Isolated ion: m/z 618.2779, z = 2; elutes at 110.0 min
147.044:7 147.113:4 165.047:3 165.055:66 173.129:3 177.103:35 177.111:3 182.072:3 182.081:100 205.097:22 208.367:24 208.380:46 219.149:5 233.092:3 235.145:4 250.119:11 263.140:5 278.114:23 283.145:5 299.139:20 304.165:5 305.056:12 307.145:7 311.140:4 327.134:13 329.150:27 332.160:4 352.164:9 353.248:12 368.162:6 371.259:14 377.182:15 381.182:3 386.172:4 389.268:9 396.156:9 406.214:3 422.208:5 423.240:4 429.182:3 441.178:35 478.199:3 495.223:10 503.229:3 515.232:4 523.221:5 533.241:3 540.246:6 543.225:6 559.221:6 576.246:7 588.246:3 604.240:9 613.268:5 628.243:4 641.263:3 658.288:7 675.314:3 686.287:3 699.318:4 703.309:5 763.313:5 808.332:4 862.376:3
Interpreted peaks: 182.08: y(1), 299.14: a(2), 304.17: VFG internal, 311.14: y(2)-H2O, 327.13: b(2), 329.15: y(2), 352.16: FGF internal, 368.16: y(3)-H2O, 377.18: NYV internal, 386.17: y(3), 441.18: b(3), 515.23: y(4)-H2O, 533.24: y(4), 540.25: YNYV internal, 576.25: a(4), 604.24: b(4), 675.31: a(5), 686.29: b(5)-NH3, 703.31: b(5)
Top candidate: YYNYVFGFY
Confidence: firm
Elemental formula: C65H74N10O15; Error: +6.3 ppm; Share of listed intensity explained: 39%; Cleavages seen: 7 of 8; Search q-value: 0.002; Specificity: one end was not made by the enzyme; Residues the ladder does not order: none

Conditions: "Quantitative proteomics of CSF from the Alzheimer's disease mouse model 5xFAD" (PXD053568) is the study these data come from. The sample was taken from Mus musculus. Sample details: material: cerebrospinal fluid. Proteolysis was carried out with trypsin. MS/MS on Q Exactive HF, fragmentation by HCD.